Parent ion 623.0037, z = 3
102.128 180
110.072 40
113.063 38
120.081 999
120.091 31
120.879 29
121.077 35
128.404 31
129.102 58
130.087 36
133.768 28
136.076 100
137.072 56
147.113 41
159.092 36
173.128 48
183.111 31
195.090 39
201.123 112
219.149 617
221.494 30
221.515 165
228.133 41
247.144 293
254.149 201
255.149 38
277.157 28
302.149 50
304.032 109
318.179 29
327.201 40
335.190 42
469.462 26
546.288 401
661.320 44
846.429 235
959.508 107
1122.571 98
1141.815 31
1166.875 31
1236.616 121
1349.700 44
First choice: VFATVLNYLGKDPNSTK (near certain)
Precursor mass error: +0.3 ppm
From protein: Putrescine-binding periplasmic protein PotF (potF, P31133)
Neutral mass: 1865.989 Da
Residues the ladder does not order: V1-F2, T4-V5, G10-K11, P13-N14, S15-T16
Peak annotations:
  120.081 imm. F
  129.102 y1-H2O
  130.087 y1-NH3
  136.076 imm. Y
  147.113 y1
  159.092 y3-H2O^2
  173.128 TV-CO internal
  183.111 TV-H2O internal
  201.123 TV internal
  219.149 a2
  228.133 LN internal
  247.144 b2
  318.179 b3
  327.201 VLN internal
  335.190 y3
  546.288 y5
  661.320 y6
  846.429 y8
  959.508 y9
  1122.571 y10
  1236.616 y11
  1349.700 y12

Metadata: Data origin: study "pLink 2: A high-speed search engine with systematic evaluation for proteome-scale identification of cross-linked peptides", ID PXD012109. Taxonomy: Escherichia coli. Experimental condition: material: periplasmic proteins; medium: M9 medium; mixed: unlabeled and 15N-labeled cells; fraction: 7. Proteolysis: trypsin. Instrument = Q Exactive; fragmentation = HCD.